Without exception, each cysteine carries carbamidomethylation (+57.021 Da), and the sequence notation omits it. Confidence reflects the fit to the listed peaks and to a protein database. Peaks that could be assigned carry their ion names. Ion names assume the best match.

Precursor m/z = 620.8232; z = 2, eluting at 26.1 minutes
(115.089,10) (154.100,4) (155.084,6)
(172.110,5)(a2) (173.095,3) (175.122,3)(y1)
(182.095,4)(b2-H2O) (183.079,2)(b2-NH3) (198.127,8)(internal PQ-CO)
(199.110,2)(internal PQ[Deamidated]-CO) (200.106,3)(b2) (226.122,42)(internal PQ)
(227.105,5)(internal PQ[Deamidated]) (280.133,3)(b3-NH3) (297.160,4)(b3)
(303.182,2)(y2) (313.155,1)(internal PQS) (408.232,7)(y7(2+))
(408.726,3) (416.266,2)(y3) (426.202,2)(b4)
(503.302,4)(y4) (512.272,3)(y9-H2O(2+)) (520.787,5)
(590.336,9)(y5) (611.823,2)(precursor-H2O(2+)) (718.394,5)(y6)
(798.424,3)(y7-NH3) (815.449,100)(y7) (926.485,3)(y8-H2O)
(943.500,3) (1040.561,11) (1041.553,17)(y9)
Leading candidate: QAPQ[Deamidated]PQSSLQR
P(correct): 0.80
Other candidates: Q[Deamidated]APQPQSSLQR (0.15)
Precursor neutral mass: 1239.632 Da

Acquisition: Organism of origin: Homo sapiens. The digesting enzyme was trypsin. Ion dissociation was performed by HCD.